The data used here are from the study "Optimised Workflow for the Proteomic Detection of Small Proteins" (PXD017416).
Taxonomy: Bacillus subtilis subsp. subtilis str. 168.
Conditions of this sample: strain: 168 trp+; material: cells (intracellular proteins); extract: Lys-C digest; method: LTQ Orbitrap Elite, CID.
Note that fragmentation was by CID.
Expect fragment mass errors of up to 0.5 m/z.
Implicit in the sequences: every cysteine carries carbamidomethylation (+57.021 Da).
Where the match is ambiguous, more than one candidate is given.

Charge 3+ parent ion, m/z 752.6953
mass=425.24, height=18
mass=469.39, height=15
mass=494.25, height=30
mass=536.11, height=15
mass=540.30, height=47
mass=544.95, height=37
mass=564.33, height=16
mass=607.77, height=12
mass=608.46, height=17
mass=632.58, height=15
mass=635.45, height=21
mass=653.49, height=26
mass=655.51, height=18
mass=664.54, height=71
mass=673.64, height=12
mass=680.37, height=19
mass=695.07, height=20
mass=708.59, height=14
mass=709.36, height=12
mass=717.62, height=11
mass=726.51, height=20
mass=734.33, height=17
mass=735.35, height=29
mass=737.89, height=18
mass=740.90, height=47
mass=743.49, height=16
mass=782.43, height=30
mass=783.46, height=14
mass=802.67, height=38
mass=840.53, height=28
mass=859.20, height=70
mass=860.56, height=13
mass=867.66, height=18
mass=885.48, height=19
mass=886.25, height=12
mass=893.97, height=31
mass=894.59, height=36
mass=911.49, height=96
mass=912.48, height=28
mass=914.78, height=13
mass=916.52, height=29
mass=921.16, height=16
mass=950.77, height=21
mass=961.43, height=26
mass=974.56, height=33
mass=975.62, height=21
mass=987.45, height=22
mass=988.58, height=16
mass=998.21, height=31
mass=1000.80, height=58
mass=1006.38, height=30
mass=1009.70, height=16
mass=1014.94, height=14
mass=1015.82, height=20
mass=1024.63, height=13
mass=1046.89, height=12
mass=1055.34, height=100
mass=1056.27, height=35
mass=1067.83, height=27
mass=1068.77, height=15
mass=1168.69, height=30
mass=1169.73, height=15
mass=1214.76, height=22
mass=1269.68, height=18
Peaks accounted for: y(3) at 425.24, y(4) at 540.30, y(5) at 653.49, y(6) at 782.43, y(7) at 911.49, y(8) at 1024.63, y(10) at 1168.69, y(11) at 1269.68, y(18)(2+) at 1009.70, b(6) at 655.51, b(7) at 726.51, b(8) at 840.53, b(10)(2+) at 544.95, b(13)(2+) at 673.64, b(14)(2+) at 737.89, b(15)(2+) at 802.67, b(16)(2+) at 859.20, b(17)(2+) at 916.52, b(18)(2+) at 998.21, b(19)(2+) at 1055.34, b(11)-H2O(2+) at 564.33, b(13)-H2O(2+) at 664.54, y(11)(2+) or y(5)-H2O at 635.45, y(6) 13C at 783.46, y(7) 13C at 912.48, y(10) 13C at 1169.73
Ranking:
1. [Delta:H(2)C(2)]-VIDGPFANFTGSIEEIDYDK	65%
Measured neutral mass: 2255.064 Da